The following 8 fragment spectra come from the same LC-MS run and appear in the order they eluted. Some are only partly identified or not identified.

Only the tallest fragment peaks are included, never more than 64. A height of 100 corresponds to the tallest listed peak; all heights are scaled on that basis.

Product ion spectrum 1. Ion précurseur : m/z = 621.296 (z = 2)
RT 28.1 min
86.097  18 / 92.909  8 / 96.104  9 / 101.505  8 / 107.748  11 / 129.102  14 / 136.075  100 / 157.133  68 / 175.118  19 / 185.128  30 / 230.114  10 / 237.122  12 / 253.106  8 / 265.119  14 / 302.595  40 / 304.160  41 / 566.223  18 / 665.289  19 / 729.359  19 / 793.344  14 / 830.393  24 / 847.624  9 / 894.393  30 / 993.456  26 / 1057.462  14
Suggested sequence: ALYTQVM[Oxidation]DER
How sure: 0.99
Interpreted peaks:
- 86.097: immonium L/I
- 136.075: immonium Y
- 157.133: a2
- 175.118: y1
- 185.128: b2
- 230.114: int. TQ
- 237.122: int. YT-CO
- 265.119: int. YT
- 304.160: y2
- 566.223: y4
- 665.289: y5
- 793.344: y6
- 830.393: y7-CH4SO
- 894.393: y7
- 993.456: y8-CH4SO
- 1057.462: y8

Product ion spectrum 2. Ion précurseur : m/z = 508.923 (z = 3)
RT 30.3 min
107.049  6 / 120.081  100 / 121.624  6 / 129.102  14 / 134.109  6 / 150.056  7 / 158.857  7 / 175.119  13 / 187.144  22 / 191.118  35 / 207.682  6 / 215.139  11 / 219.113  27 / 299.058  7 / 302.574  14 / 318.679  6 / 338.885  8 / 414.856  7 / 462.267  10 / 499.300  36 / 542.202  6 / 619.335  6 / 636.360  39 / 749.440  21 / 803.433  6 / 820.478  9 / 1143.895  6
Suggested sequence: FAAGDENAIHPNIR
How sure: 0.90
Interpreted peaks:
- 120.081: immonium F
- 175.119: y1
- 191.118: a2
- 219.113: b2
- 318.679: y5++
- 499.300: y4
- 619.335: y5-NH3
- 636.360: y5
- 749.440: y6
- 820.478: y7

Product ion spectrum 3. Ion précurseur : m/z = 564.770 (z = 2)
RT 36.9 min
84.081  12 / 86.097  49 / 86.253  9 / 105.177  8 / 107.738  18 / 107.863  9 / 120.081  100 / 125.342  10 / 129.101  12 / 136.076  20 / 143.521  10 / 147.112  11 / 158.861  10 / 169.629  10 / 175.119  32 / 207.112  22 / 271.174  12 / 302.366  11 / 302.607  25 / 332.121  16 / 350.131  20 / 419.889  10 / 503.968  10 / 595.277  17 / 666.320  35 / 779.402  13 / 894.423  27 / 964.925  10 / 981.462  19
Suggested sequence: FSDLAQYER
How sure: 0.99
Interpreted peaks:
- 86.097: immonium L/I
- 120.081: immonium F
- 136.076: immonium Y
- 175.119: y1
- 207.112: a2
- 332.121: b3-H2O
- 350.131: b3
- 595.277: y4
- 666.320: y5
- 779.402: y6
- 894.423: y7
- 981.462: y8

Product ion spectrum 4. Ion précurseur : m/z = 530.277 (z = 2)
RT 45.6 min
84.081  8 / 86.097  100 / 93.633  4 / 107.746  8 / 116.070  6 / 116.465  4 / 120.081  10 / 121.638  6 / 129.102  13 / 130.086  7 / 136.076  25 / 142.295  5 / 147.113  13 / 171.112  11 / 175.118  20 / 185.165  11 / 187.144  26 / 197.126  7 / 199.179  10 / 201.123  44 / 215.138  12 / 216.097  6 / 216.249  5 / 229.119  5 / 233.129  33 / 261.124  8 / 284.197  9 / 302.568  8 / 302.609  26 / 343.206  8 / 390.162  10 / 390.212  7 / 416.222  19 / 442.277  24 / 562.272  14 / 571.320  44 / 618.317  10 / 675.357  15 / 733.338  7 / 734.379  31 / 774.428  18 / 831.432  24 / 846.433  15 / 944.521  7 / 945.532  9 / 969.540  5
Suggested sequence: DLPYEVAPR
How sure: 0.99
Interpreted peaks:
- 86.097: immonium L/I
- 136.076: immonium Y
- 171.112: int. VA
- 175.118: y1
- 201.123: a2
- 229.119: b2
- 233.129: int. PY-CO
- 261.124: int. PY
- 343.206: y3
- 416.222: y7++
- 442.277: y4
- 571.320: y5
- 734.379: y6
- 831.432: y7
- 944.521: y8

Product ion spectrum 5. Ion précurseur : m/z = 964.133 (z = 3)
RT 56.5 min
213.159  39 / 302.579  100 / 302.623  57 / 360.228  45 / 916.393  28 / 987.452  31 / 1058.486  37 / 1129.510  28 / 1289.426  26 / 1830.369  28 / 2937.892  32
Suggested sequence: VIFLPAM[Oxidation]NQTVQQQM[Oxidation]AAAENAGEGPSR
How sure: 0.60
Other contenders: other (0.40)
Interpreted peaks:
- 213.159: b2
- 360.228: b3
- 987.452: y10
- 1058.486: y11
- 1129.510: y12

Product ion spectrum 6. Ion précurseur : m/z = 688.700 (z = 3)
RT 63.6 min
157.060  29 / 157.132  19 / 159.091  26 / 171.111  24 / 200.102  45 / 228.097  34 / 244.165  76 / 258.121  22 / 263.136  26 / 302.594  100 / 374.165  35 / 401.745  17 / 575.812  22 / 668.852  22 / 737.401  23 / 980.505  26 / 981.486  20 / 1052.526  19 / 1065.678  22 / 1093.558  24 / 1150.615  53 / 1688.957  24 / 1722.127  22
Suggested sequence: SSAQVALAWGINEGHSVLPK
How sure: 0.90
Interpreted peaks:
- 157.060: b2-H2O
- 159.091: immonium W
- 171.111: int. VA
- 200.102: int. AQ
- 228.097: b3-H2O
- 244.165: y2
- 258.121: int. AW
- 374.165: b4
- 575.812: y11++
- 668.852: y12++
- 980.505: y9
- 1150.615: y11

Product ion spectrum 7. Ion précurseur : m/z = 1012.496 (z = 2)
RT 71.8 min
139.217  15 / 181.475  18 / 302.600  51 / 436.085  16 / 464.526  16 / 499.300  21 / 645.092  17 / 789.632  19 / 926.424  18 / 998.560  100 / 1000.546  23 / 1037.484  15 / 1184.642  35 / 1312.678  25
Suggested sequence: FSDAAGYQWPLTSTPNRL
How sure: 0.60
Other contenders: other (0.40)
Interpreted peaks:
- 499.300: y4
- 998.560: y9
- 1184.642: y10
- 1312.678: y11

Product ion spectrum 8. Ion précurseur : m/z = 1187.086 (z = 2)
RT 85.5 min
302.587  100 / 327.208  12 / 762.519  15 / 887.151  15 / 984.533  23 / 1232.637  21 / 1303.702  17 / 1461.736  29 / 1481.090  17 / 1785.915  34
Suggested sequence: ETNAGDPNLGTAFTGPLWWVAR
How sure: 0.60
Other contenders: other (0.40)
Interpreted peaks:
- 327.208: y3-H2O
- 984.533: y8
- 1232.637: y10
- 1461.736: y13
- 1785.915: y16

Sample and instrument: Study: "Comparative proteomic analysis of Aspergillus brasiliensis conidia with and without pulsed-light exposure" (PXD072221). The sample material stems from Aspergillus brasiliensis CBS 101740. The sample was digested using trypsin. Instrument used: Q Exactive HF.